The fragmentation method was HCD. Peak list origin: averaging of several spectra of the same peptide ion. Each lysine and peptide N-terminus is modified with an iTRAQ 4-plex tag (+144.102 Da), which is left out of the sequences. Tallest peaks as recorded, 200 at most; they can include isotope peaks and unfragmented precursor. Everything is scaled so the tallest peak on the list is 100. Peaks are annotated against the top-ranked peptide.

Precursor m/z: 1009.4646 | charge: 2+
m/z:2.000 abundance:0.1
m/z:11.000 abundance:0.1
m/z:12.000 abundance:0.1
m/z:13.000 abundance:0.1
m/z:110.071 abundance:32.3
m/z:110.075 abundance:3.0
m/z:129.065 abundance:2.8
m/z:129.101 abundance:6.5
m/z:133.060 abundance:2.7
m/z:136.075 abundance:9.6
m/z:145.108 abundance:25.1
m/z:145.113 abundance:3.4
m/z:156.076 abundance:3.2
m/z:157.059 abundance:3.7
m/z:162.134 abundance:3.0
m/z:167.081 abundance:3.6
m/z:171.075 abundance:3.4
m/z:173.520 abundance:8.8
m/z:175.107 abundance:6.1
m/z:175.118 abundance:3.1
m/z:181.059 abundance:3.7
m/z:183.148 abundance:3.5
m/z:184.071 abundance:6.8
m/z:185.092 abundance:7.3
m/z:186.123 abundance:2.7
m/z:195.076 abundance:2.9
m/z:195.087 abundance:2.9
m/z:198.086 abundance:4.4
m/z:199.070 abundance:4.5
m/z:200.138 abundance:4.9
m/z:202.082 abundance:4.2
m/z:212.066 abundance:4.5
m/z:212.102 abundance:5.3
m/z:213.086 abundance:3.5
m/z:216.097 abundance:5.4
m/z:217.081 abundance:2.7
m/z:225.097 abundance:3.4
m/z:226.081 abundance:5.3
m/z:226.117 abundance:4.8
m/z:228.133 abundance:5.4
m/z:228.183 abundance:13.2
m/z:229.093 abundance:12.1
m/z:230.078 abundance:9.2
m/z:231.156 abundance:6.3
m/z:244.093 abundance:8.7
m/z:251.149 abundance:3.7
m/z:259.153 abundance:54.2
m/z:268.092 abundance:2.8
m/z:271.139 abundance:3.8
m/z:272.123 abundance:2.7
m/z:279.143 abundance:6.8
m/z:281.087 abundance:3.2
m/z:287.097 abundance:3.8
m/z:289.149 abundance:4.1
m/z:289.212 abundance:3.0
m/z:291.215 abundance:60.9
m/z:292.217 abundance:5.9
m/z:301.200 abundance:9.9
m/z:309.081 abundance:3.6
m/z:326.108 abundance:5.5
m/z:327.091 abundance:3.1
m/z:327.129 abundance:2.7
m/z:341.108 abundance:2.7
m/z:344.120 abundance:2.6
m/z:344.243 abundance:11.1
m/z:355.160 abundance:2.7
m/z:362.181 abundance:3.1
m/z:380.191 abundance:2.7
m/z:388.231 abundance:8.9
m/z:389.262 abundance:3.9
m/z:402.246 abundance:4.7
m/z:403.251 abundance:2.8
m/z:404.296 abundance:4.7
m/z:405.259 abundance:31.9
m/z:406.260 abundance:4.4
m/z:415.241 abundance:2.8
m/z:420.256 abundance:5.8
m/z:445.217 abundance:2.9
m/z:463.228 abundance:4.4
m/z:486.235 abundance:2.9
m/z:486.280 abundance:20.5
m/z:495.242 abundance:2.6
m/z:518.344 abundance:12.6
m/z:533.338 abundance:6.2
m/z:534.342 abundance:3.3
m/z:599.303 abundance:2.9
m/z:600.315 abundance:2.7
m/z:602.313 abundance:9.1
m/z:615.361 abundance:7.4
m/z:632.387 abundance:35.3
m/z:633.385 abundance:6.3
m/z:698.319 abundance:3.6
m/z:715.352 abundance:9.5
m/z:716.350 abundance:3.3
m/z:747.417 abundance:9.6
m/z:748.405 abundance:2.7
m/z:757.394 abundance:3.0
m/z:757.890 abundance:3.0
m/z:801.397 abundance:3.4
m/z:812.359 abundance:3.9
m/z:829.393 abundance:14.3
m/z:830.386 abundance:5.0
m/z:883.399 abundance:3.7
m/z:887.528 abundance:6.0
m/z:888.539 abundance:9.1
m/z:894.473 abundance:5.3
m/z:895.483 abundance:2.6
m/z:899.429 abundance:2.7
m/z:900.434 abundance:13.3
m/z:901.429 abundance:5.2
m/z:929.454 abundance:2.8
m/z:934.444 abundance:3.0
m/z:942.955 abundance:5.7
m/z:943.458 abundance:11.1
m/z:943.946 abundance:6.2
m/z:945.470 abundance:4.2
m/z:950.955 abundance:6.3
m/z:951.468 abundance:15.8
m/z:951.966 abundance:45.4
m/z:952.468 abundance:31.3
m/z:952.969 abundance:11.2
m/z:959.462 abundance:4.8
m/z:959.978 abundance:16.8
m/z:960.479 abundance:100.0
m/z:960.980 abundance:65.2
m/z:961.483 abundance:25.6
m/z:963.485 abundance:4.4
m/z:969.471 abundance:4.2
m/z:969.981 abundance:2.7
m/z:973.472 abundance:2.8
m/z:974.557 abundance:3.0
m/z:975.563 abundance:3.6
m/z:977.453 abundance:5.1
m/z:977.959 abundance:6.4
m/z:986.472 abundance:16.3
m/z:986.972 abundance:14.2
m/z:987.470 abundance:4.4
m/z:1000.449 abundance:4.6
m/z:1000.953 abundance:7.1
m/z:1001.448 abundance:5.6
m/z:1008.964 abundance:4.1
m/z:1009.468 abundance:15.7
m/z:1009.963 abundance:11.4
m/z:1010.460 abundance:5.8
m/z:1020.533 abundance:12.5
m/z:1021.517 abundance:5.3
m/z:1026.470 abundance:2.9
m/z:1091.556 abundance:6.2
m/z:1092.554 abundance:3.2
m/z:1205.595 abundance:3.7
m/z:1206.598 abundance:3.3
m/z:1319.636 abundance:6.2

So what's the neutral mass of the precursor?
2016.915 Da, i.e. (m/z − 1.00728) × 2.

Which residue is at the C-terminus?
Lysine, symbol K.

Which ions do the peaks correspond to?
129.07: internal AG
145.11: tag ion
200.14: internal IN-CO
202.08: internal ND-CO
228.13: internal IN
229.09: internal NN
230.08: internal ND
231.16: a(1)
259.15: b(1)
291.22: y(1)
292.22: y(1) 13C
344.12: internal NDN
344.24: a(2)
388.23: y(2)-NH3
405.26: y(2)
406.26: y(2) 13C
486.28: b(3)
518.34: y(3)
615.36: y(4)-NH3
632.39: y(4)
633.39: y(4) 13C
698.32: b(5)-NH3
715.35: b(5)
716.35: b(5) 13C
747.42: y(5)
801.40: a(6)
829.39: b(6)
830.39: b(6) 13C
883.40: b(7)-NH3
900.43: b(7)
901.43: b(7) 13C
960.48: p-H3PO4²⁺
960.98: p-H3PO4²⁺ 13C
961.48: p-H3PO4²⁺ 13C2
1000.95: p-NH3²⁺
1001.45: p-NH3²⁺ 13C
1009.47: p²⁺
1009.96: p²⁺ 13C
1010.46: p²⁺ 13C2
1020.53: y(8)-H3PO4
1026.47: b(9)-H3PO4
1091.56: y(9)-H3PO4
1092.55: y(9)-H3PO4 13C

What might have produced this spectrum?
NINDNNAGS[Phospho]FDNLNK
Certainty: confident, 99%

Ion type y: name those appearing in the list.
y1, y2, y3, y4 and y5.

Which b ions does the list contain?
b1, b3, b5, b6 and b7.

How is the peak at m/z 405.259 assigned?
The m/z 405.259 peak is y(2), meaning the last 2 residues (NK), charge 1+.

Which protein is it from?
Metacaspase-2 (MCA2, Q8IL84), residues 239 to 253.